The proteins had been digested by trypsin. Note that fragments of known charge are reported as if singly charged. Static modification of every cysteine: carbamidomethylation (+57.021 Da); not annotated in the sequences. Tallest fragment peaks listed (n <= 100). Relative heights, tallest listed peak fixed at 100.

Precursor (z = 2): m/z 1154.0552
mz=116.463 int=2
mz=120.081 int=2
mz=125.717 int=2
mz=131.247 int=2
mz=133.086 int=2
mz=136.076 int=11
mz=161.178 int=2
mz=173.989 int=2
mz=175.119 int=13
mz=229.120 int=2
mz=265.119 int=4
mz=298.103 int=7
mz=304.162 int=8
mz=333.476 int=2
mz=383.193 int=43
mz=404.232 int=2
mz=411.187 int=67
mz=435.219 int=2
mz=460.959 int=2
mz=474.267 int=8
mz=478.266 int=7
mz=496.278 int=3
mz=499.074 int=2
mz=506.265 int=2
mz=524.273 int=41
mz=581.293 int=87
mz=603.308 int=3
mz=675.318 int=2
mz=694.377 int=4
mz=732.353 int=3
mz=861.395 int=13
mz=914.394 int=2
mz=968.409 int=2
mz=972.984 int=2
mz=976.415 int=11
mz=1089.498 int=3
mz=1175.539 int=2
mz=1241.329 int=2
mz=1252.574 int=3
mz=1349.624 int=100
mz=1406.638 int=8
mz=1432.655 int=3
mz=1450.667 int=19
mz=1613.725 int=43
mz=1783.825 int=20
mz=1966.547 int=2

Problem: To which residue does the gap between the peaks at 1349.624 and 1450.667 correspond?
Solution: Subtraction gives 101.043, which matches the residue mass of threonine (T) (101.048).

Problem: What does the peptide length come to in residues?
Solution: Residue count: 20.

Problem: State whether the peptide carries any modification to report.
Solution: Yes. What should be reported: cyclisation to pyroglutamate on the N-terminus.

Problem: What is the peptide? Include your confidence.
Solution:
- (-17.03)-QADLLGLYTPYLDEEEAVER	99%

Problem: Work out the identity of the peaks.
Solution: immonium Y at 136.076 | y1+ at 175.119 | internal DL at 229.120 | internal YT at 265.119 | b3+ at 298.103 | y2+ at 304.162 | a4+ at 383.193 | b4+ at 411.187 | y4+ at 474.267 | a5+ at 496.278 | b5-H2O+ at 506.265 | b5+ at 524.273 | b6+ at 581.293 | y5+ at 603.308 | y11++ at 675.318 | b7+ at 694.377 | y6+ at 732.353 | y7+ at 861.395 | y8+ at 976.415 | y9+ at 1089.498 | y10+ at 1252.574 | y11+ at 1349.624 | y12-H2O+ at 1432.655 | y12+ at 1450.667 | y13+ at 1613.725 | y15+ at 1783.825

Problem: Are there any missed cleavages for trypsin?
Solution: Missed cleavages: none.

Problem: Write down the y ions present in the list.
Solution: y1, y2, y4, y5, y6, y7, y8, y9, y10, y11, y12, y13 and y15.

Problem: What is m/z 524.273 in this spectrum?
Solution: m/z: 524.273 | Ion: b5+ | Description: the first 5 residues (QADLL), charge 1+